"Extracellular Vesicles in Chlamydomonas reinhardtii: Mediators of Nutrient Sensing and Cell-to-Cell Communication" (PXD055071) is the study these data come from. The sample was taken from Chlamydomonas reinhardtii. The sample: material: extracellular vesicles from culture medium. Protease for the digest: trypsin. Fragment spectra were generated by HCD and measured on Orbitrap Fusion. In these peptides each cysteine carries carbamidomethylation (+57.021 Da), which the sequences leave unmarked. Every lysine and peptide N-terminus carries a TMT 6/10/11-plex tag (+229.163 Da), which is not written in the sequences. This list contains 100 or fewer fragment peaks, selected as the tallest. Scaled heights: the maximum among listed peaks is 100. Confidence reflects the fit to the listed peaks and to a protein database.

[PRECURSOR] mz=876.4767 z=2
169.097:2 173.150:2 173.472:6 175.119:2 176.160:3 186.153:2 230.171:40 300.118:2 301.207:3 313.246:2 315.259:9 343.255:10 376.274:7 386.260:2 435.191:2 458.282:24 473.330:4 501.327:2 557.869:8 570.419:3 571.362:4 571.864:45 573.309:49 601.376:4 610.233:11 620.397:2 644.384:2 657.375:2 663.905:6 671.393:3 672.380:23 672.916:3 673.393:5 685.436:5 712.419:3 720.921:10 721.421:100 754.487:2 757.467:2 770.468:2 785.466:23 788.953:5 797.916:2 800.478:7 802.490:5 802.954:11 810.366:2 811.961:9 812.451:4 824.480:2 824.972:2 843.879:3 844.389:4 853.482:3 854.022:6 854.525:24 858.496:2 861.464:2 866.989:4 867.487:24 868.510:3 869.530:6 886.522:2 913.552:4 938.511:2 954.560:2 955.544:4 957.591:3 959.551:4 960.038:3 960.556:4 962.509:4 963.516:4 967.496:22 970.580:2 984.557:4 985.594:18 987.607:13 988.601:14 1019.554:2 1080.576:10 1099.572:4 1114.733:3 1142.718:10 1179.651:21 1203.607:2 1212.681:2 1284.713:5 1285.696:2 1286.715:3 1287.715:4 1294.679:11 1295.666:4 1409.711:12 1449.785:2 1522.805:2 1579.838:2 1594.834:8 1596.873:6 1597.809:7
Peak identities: y5 (610.233); y6 (967.496); y7 (1080.576); y8 (1179.651); y9 (1294.679); y10 (1409.711); b1 (343.255); b2 (458.282); b3 (573.309); b4 (672.380); b5 (785.466); b6 (1142.718); b6(2+) (571.864); b7(2+) (620.397); b8(2+) (663.905); b9(2+) (721.421); b10(2+) (802.954); b9-18(2+) (712.419); a1 (315.259); a4 (644.384); a5 (757.467); a6 (1114.733); prec-18(2+) (867.487); PSD internal (300.118); VIK internal (570.419); KPSD internal (657.375); cleaved tag (230.171)
Call: IDDVIKPSDYE, 99%
Formula: C73[13C]8H128N14[15N]2O26; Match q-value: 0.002; Taxon: Chlamydomonas reinhardtii; Measured neutral mass: 1750.939 Da; Order taken from the database: none